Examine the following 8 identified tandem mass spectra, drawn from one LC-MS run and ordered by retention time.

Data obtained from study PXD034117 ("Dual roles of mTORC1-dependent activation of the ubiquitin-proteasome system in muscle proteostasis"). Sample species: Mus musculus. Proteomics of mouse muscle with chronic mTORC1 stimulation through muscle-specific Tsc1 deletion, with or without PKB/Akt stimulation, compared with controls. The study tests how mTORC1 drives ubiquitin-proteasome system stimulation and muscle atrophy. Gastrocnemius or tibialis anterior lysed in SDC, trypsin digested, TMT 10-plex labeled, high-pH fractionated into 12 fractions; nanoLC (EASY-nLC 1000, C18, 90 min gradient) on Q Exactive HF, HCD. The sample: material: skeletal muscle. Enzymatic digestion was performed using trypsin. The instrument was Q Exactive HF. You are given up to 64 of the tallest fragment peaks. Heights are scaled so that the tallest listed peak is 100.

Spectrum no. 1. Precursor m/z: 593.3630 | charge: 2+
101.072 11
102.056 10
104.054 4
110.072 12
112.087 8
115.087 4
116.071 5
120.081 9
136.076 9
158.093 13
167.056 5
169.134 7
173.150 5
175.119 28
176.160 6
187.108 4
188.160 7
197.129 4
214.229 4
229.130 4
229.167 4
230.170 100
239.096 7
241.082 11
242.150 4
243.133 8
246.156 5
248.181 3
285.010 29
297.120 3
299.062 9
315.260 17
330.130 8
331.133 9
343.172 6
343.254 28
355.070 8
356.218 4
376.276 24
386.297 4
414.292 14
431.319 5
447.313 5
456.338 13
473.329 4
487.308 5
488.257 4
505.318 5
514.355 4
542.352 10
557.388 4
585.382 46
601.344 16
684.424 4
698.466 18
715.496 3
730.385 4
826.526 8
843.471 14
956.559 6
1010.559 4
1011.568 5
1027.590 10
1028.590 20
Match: [+229.1629]-LLELQNAR
Estimated confidence: almost certain, 99%
Formula: C49[13C]4H93N14[15N]O15; Calculated monoisotopic mass: 1184.7080 Da; Bond coverage: 7 of 7; Source protein: Threonine--tRNA ligase, mitochondrial (Tars2, Q3UQ84); Species: Mus musculus; Measured neutral mass: 1184.711 Da; Order not fixed by the main ion series: none
Peak identities:
101.072 11 immonium Q
102.056 10 immonium E
104.054 4 ?
110.072 12 ?
112.087 8 immonium R-17
115.087 4 ?
116.071 5 ?
120.081 9 ?
136.076 9 ?
158.093 13 y1-17
167.056 5 ?
169.134 7 ?
173.150 5 ?
175.119 28 y1
176.160 6 ?
187.108 4 ?
188.160 7 ?
197.129 4 ?
214.229 4 ?
229.130 4 y2-17
229.167 4 ?
230.170 100 cleaved tag
239.096 7 ?
241.082 11 ?
242.150 4 ?
243.133 8 ?
246.156 5 y2
248.181 3 ?
285.010 29 ?
297.120 3 ?
299.062 9 ?
315.260 17 a1
330.130 8 ?
331.133 9 ?
343.172 6 y3-17
343.254 28 b1
355.070 8 ?
356.218 4 internal-LEL
376.276 24 ?
386.297 4 ?
414.292 14 ?
431.319 5 ?
447.313 5 ?
456.338 13 b2
473.329 4 ?
487.308 5 ?
488.257 4 y4
505.318 5 ?
514.355 4 ?
542.352 10 ?
557.388 4 a3
585.382 46 b3
601.344 16 y5
684.424 4 ?
698.466 18 b4
715.496 3 ?
730.385 4 y6
826.526 8 b5
843.471 14 y7
956.559 6 ?
1010.559 4 ?
1011.568 5 ?
1027.590 10 ?
1028.590 20 ?

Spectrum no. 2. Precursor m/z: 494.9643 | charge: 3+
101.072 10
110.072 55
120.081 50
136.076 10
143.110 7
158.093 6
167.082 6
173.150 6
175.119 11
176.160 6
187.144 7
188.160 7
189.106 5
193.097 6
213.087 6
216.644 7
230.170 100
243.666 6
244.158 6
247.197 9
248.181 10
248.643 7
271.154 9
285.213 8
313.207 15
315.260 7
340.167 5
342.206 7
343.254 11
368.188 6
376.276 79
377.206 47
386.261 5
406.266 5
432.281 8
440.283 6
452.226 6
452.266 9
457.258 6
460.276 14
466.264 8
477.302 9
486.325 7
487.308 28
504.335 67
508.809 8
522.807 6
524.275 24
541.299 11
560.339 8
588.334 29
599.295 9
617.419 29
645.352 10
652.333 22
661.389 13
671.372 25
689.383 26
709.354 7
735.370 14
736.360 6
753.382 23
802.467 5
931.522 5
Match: [+229.1629]-M[+15.9949]FQTLIQK[+229.1629]
Estimated confidence: almost certain, 99%
Formula: C62[13C]8H117N13[15N]2O17S; Calculated monoisotopic mass: 1481.8682 Da; Bond coverage: 7 of 7; Source protein: ATP synthase F(0) complex subunit j, mitochondrial (Atp5mj, P56379); Species: Mus musculus; Measured neutral mass: 1481.871 Da; Order not fixed by the main ion series: none
Peak identities:
101.072 10 immonium Q
110.072 55 ?
120.081 50 immonium F
136.076 10 ?
143.110 7 ?
158.093 6 ?
167.082 6 ?
173.150 6 ?
175.119 11 ?
176.160 6 ?
187.144 7 ?
188.160 7 ?
189.106 5 ?
193.097 6 ?
213.087 6 ?
216.644 7 ?
230.170 100 cleaved tag
243.666 6 ?
244.158 6 y2-17^2+
247.197 9 ?
248.181 10 ?
248.643 7 ?
271.154 9 ?
285.213 8 ?
313.207 15 ?
315.260 7 ?
340.167 5 ?
342.206 7 ?
343.254 11 ?
368.188 6 ?
376.276 79 y1
377.206 47 b1
386.261 5 ?
406.266 5 ?
432.281 8 ?
440.283 6 ?
452.226 6 ?
452.266 9 ?
457.258 6 ?
460.276 14 b2-64
466.264 8 ?
477.302 9 ?
486.325 7 y2-18
487.308 28 y2-17
504.335 67 y2
508.809 8 ?
522.807 6 ?
524.275 24 b2
541.299 11 ?
560.339 8 ?
588.334 29 b3-64
599.295 9 ?
617.419 29 y3
645.352 10 ?
652.333 22 b3
661.389 13 ?
671.372 25 ?
689.383 26 b4-64
709.354 7 ?
735.370 14 b4-18
736.360 6 b4-17
753.382 23 b4
802.467 5 b5-64
931.522 5 ?

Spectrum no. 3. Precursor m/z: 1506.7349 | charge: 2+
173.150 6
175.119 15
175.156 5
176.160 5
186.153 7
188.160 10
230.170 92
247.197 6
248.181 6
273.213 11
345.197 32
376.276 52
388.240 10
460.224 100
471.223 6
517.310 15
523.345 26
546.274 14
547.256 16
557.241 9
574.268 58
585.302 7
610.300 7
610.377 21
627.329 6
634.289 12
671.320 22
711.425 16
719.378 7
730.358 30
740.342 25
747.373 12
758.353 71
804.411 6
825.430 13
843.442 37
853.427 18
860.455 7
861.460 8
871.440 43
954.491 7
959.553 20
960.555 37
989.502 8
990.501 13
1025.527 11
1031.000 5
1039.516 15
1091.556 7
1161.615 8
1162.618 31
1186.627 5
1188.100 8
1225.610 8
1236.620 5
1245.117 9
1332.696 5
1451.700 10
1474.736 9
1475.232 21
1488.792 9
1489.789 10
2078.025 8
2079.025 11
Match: [+229.1629]-DDNPSLPPFERPEAEAM[+15.9949]C[+57.0215]TSFK[+229.1629]
Estimated confidence: highly likely, 90%
Formula: C125[13C]8H204N30[15N]2O43S2; Calculated monoisotopic mass: 3011.4411 Da; Bond coverage: 10 of 21; Source protein: Albumin (Alb, P07724); Species: Mus musculus; Measured neutral mass: 3011.455 Da; Order not fixed by the main ion series: P7-C18
Peak identities:
173.150 6 ?
175.119 15 ?
175.156 5 ?
176.160 5 ?
186.153 7 ?
188.160 10 ?
230.170 92 cleaved tag
247.197 6 ?
248.181 6 ?
273.213 11 ?
345.197 32 b1
376.276 52 y1
388.240 10 ?
460.224 100 b2
471.223 6 internal-PPFE
517.310 15 ?
523.345 26 y2
546.274 14 a3
547.256 16 ?
557.241 9 b3-17
574.268 58 b3
585.302 7 ?
610.300 7 ?
610.377 21 y3
627.329 6 internal-PPFER
634.289 12 ?
671.320 22 b4
711.425 16 y4
719.378 7 ?
730.358 30 a5
740.342 25 b5-18
747.373 12 ?
758.353 71 b5
804.411 6 ?
825.430 13 ?
843.442 37 a6
853.427 18 b6-18
860.455 7 ?
861.460 8 ?
871.440 43 b6
954.491 7 y6-64
959.553 20 ?
960.555 37 ?
989.502 8 ?
990.501 13 ?
1025.527 11 y7-64
1031.000 5 ?
1039.516 15 ?
1091.556 7 ?
1161.615 8 ?
1162.618 31 ?
1186.627 5 ?
1188.100 8 ?
1225.610 8 y9-64
1236.620 5 ?
1245.117 9 ?
1332.696 5 ?
1451.700 10 y11-64
1474.736 9 prec-64^2+
1475.232 21 prec-64^2+ 13C
1488.792 9 ?
1489.789 10 ?
2078.025 8 y16-64
2079.025 11 y16-64 13C

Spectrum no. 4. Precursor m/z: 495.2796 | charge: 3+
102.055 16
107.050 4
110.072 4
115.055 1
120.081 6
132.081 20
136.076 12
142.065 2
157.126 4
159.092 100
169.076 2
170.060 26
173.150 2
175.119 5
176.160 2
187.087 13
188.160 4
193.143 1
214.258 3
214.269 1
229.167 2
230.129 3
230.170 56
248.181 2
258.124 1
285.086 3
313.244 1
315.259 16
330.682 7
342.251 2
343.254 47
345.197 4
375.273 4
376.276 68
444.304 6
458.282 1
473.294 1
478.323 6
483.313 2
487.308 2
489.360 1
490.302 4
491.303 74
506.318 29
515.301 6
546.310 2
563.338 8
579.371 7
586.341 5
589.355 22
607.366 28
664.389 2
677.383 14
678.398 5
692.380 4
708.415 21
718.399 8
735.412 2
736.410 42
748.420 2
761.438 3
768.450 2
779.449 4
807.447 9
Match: [+229.1629]-LYTEAWDK[+229.1629]
Estimated confidence: almost certain, 99%
Formula: C64[13C]8H108N12[15N]2O19; Calculated monoisotopic mass: 1482.8124 Da; Bond coverage: 7 of 7; Source protein: Nebulin (Neb, A0A571BF58); Species: Mus musculus; Measured neutral mass: 1482.817 Da; Order not fixed by the main ion series: none
Peak identities:
102.055 16 immonium E
107.050 4 ?
110.072 4 ?
115.055 1 ?
120.081 6 ?
132.081 20 ?
136.076 12 immonium Y
142.065 2 ?
157.126 4 ?
159.092 100 immonium W
169.076 2 ?
170.060 26 ?
173.150 2 ?
175.119 5 ?
176.160 2 ?
187.087 13 ?
188.160 4 ?
193.143 1 ?
214.258 3 ?
214.269 1 ?
229.167 2 ?
230.129 3 internal-AW-28
230.170 56 cleaved tag
248.181 2 ?
258.124 1 internal-AW
285.086 3 ?
313.244 1 ?
315.259 16 a1
330.682 7 y3-17^2+
342.251 2 ?
343.254 47 b1
345.197 4 ?
375.273 4 ?
376.276 68 y1
444.304 6 ?
458.282 1 ?
473.294 1 y2-18
478.323 6 a2
483.313 2 ?
487.308 2 ?
489.360 1 ?
490.302 4 ?
491.303 74 y2
506.318 29 b2
515.301 6 ?
546.310 2 ?
563.338 8 ?
579.371 7 a3
586.341 5 ?
589.355 22 b3-18
607.366 28 b3
664.389 2 ?
677.383 14 y3
678.398 5 ?
692.380 4 ?
708.415 21 a4
718.399 8 b4-18
735.412 2 ?
736.410 42 b4
748.420 2 y4
761.438 3 ?
768.450 2 ?
779.449 4 a5
807.447 9 b5

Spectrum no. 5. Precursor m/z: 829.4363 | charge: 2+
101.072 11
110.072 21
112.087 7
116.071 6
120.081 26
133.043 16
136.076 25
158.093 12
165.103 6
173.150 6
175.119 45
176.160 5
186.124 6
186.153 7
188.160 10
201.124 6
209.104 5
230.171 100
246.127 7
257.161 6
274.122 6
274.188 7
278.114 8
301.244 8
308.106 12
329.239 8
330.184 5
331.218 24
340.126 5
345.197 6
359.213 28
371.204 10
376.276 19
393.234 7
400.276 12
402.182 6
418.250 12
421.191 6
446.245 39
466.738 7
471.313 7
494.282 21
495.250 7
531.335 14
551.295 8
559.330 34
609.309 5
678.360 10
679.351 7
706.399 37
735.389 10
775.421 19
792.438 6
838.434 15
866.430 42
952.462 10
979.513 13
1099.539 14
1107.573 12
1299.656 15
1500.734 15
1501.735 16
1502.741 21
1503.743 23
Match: [+229.1629]-ESIFC[+57.0215]IQYNVR
Estimated confidence: almost certain, 99%
Formula: C71[13C]4H117N18[15N]O21S; Calculated monoisotopic mass: 1656.8497 Da; Bond coverage: 9 of 10; Measured neutral mass: 1656.858 Da; Order not fixed by the main ion series: Y8-N9
Peak identities:
101.072 11 immonium Q
110.072 21 ?
112.087 7 immonium R-17
116.071 6 ?
120.081 26 immonium F
133.043 16 immonium C(cam)
136.076 25 immonium Y
158.093 12 y1-17
165.103 6 ?
173.150 6 ?
175.119 45 y1
176.160 5 ?
186.124 6 ?
186.153 7 ?
188.160 10 ?
201.124 6 internal-SI
209.104 5 ?
230.171 100 cleaved tag
246.127 7 internal-C[+57.0215]I-28
257.161 6 y2-17
274.122 6 internal-C[+57.0215]I
274.188 7 y2
278.114 8 internal-YN
301.244 8 ?
308.106 12 internal-FC[+57.0215]
329.239 8 ?
330.184 5 ?
331.218 24 a1
340.126 5 ?
345.197 6 ?
359.213 28 b1
371.204 10 y3-17
376.276 19 ?
393.234 7 ?
400.276 12 ?
402.182 6 internal-C[+57.0215]IQ
418.250 12 a2
421.191 6 internal-IFC[+57.0215]
446.245 39 b2
466.738 7 ?
471.313 7 ?
494.282 21 ?
495.250 7 ?
531.335 14 a3
551.295 8 y4
559.330 34 b3
609.309 5 ?
678.360 10 ?
679.351 7 y5
706.399 37 b4
735.389 10 ?
775.421 19 ?
792.438 6 y6
838.434 15 a5
866.430 42 b5
952.462 10 y7
979.513 13 b6
1099.539 14 y8
1107.573 12 b7
1299.656 15 y10
1500.734 15 ?
1501.735 16 ?
1502.741 21 ?
1503.743 23 ?

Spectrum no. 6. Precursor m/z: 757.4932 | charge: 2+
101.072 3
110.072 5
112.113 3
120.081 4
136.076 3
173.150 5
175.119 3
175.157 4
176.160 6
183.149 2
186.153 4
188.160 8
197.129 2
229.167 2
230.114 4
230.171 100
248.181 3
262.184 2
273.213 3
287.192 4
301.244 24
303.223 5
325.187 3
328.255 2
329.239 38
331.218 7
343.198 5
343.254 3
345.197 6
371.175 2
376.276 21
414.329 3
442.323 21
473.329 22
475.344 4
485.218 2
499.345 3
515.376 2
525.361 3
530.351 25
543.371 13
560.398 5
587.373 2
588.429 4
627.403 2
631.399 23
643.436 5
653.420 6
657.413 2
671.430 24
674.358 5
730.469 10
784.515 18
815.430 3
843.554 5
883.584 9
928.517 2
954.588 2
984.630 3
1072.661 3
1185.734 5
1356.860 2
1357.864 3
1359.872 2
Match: [+229.1629]-VLTQLVTGPK[+229.1629]
Estimated confidence: almost certain, 99%
Formula: C64[13C]8H126N14[15N]2O18; Calculated monoisotopic mass: 1512.9645 Da; Bond coverage: 9 of 9; Measured neutral mass: 1512.972 Da; Order not fixed by the main ion series: none
Peak identities:
101.072 3 immonium Q
110.072 5 ?
112.113 3 ?
120.081 4 ?
136.076 3 ?
173.150 5 ?
175.119 3 ?
175.157 4 ?
176.160 6 ?
183.149 2 ?
186.153 4 ?
188.160 8 ?
197.129 2 ?
229.167 2 ?
230.114 4 internal-TQ
230.171 100 cleaved tag
248.181 3 ?
262.184 2 ?
273.213 3 ?
287.192 4 ?
301.244 24 a1
303.223 5 ?
325.187 3 internal-LTQ-18
328.255 2 ?
329.239 38 b1
331.218 7 ?
343.198 5 internal-LTQ
343.254 3 ?
345.197 6 ?
371.175 2 ?
376.276 21 y1
414.329 3 a2
442.323 21 b2
473.329 22 y2
475.344 4 ?
485.218 2 ?
499.345 3 ?
515.376 2 a3
525.361 3 b3-18
530.351 25 y3
543.371 13 b3
560.398 5 ?
587.373 2 ?
588.429 4 ?
627.403 2 ?
631.399 23 y4
643.436 5 a4
653.420 6 b4-18
657.413 2 ?
671.430 24 b4
674.358 5 ?
730.469 10 y5
784.515 18 b5
815.430 3 ?
843.554 5 y6
883.584 9 b6
928.517 2 ?
954.588 2 y7-17
984.630 3 b7
1072.661 3 y8
1185.734 5 y9
1356.860 2 ?
1357.864 3 ?
1359.872 2 ?

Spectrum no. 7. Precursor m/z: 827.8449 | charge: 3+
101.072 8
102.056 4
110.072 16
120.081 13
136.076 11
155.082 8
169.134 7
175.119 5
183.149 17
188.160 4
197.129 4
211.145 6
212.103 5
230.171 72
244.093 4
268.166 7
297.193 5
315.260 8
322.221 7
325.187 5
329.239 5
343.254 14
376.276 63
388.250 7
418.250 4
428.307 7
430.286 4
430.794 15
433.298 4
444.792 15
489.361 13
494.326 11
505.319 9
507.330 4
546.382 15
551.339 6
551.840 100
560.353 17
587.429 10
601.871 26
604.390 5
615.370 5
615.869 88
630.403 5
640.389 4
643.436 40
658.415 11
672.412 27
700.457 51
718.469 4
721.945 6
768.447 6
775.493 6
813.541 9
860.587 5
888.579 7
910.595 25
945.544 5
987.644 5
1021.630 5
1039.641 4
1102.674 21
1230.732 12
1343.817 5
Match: [+229.1629]-K[+229.1629]MGLVDQLVEPLGPGIK[+229.1629]
Estimated confidence: almost certain, 99%
Formula: C105[13C]12H200N23[15N]3O29S; Calculated monoisotopic mass: 2480.5009 Da; Bond coverage: 16 of 16; Source protein: Trifunctional enzyme subunit alpha, mitochondrial (Hadha, Q8BMS1); Species: Mus musculus; Measured neutral mass: 2480.513 Da; Order not fixed by the main ion series: none
Peak identities:
101.072 8 immonium Q
102.056 4 immonium E
110.072 16 ?
120.081 13 ?
136.076 11 ?
155.082 8 internal-GP
169.134 7 ?
175.119 5 ?
183.149 17 internal-PL-28
188.160 4 ?
197.129 4 ?
211.145 6 internal-PL
212.103 5 internal-GPG
230.171 72 cleaved tag
244.093 4 internal-DQ
268.166 7 internal-PLG
297.193 5 ?
315.260 8 ?
322.221 7 y4^2+
325.187 5 internal-LGPG
329.239 5 ?
343.254 14 ?
376.276 63 y1
388.250 7 b3^2+
418.250 4 ?
428.307 7 ?
430.286 4 ?
430.794 15 ?
433.298 4 ?
444.792 15 b4^2+
489.361 13 y2
494.326 11 b5^2+
505.319 9 ?
507.330 4 ?
546.382 15 y3
551.339 6 ?
551.840 100 b6^2+
560.353 17 ?
587.429 10 b1
601.871 26 ?
604.390 5 ?
615.370 5 ?
615.869 88 b7^2+
630.403 5 ?
640.389 4 ?
643.436 40 y4
658.415 11 ?
672.412 27 b8^2+
700.457 51 y5
718.469 4 b2
721.945 6 b9^2+
768.447 6 ?
775.493 6 b3
813.541 9 y6
860.587 5 a4
888.579 7 b4
910.595 25 y7
945.544 5 ?
987.644 5 b5
1021.630 5 y8-18
1039.641 4 y8
1102.674 21 b6
1230.732 12 b7
1343.817 5 b8

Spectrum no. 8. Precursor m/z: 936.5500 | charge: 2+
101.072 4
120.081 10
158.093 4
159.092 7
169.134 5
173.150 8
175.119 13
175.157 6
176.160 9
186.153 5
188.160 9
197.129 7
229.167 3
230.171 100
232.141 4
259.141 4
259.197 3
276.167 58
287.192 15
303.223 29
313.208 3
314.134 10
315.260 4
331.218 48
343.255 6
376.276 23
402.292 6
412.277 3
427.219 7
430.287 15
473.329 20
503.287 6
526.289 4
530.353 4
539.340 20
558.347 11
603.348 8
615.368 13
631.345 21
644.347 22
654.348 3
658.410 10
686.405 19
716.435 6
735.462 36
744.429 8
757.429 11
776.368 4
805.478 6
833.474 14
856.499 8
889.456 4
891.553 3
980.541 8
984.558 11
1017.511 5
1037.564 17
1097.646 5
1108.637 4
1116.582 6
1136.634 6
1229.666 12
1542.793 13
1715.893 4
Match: [+229.1629]-TVQGAFFGVPVYK[+229.1629] as its M+1 isotope
Estimated confidence: highly likely, 90%
Formula: C85[13C]8H141N17[15N]2O21; Calculated monoisotopic mass: 1870.0759 Da; Bond coverage: 11 of 12; Measured neutral mass: 1871.085 Da (M+1 peak); Order not fixed by the main ion series: P10-V11
Peak identities:
101.072 4 immonium Q
120.081 10 immonium F
158.093 4 ?
159.092 7 ?
169.134 5 ?
173.150 8 ?
175.119 13 ?
175.157 6 ?
176.160 9 ?
186.153 5 ?
188.160 9 ?
197.129 7 ?
229.167 3 ?
230.171 100 cleaved tag
232.141 4 ?
259.141 4 ?
259.197 3 ?
276.167 58 ?
287.192 15 ?
303.223 29 a1
313.208 3 ?
314.134 10 ?
315.260 4 ?
331.218 48 b1
343.255 6 ?
376.276 23 y1
402.292 6 a2
412.277 3 b2-18
427.219 7 ?
430.287 15 b2
473.329 20 ?
503.287 6 ?
526.289 4 ?
530.353 4 a3
539.340 20 y2
558.347 11 b3
603.348 8 ?
615.368 13 b4
631.345 21 ?
644.347 22 ?
654.348 3 ?
658.410 10 a5
686.405 19 b5
716.435 6 ?
735.462 36 y4
744.429 8 ?
757.429 11 ?
776.368 4 ?
805.478 6 a6
833.474 14 b6
856.499 8 ?
889.456 4 ?
891.553 3 y6
980.541 8 b7
984.558 11 ?
1017.511 5 ?
1037.564 17 b8
1097.646 5 ?
1108.637 4 a9
1116.582 6 ?
1136.634 6 b9
1229.666 12 ?
1542.793 13 ?
1715.893 4 ?
Probable co-eluting peptide: [+229.1629]-TPTDLVQLWQADTR, charge 2, m/z 937.01; its peaks: 175.119 = y1 | 276.167 = y2 | 644.347 = b4 | 757.429 = b5 | 776.368 = y6 | 856.499 = b6 | 889.456 = y7 | 984.558 = b7 | 1017.511 = y8 | 1097.646 = b8 | 1116.582 = y9 | 1229.666 = y10 | 1542.793 = y13